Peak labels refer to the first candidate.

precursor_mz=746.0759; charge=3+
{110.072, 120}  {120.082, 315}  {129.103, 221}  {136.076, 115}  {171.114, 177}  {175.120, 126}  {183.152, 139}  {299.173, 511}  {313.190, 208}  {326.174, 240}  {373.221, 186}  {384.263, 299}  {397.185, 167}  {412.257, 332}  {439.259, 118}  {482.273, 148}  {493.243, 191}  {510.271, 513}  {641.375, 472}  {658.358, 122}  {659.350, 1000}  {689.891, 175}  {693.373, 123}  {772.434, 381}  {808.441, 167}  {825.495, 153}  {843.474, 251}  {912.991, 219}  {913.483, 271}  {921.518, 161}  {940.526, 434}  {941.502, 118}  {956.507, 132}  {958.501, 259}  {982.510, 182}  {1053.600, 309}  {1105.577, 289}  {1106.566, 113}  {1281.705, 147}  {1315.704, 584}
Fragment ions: 175.120 -> y(1), 373.221 -> y(3), 659.350 -> y(6), 772.434 -> y(7), 843.474 -> y(8), 958.501 -> y(9), 1105.577 -> y(10), 1315.704 -> y(12), 658.358 -> y(12)²⁺, 912.991 -> y(18)²⁺, 171.114 -> b(2), 299.173 -> b(4), 412.257 -> b(5), 808.441 -> b(10), 921.518 -> b(11), 384.263 -> a(5), 397.185 -> int. PGGAN, 510.271 -> int. PGGANL, 120.082 -> F immonium
Peptide call: AVAGIPGGANLPLFDAIGQTPTR
Confidence: 99%
Next best: none in contention
Modified residues: none
Formula: C100H162N28O30
Monoisotopic mass: 2235.2012 Da
Precursor error: +2.1 ppm
Share of listed intensity explained: 59%
Precursor neutral mass: 2235.206 Da
Order not shown by the fragments: A1-V2, A3-G4, P6-N10, P12-L13, G18-T20, P21-T22

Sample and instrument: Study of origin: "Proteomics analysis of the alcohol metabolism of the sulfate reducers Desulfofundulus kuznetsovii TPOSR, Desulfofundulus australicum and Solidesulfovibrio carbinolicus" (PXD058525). Sample details: material: cells; genotype: wild type; treatment: electron donor: methanol; dose: 20 mM; medium: sulfate basal medium with cobalt and vitamin B12; time: mid-exponential phase. Protease for the digest: trypsin. The peptide ions were fragmented by HCD; the mass spectrometer was Orbitrap Exploris 480.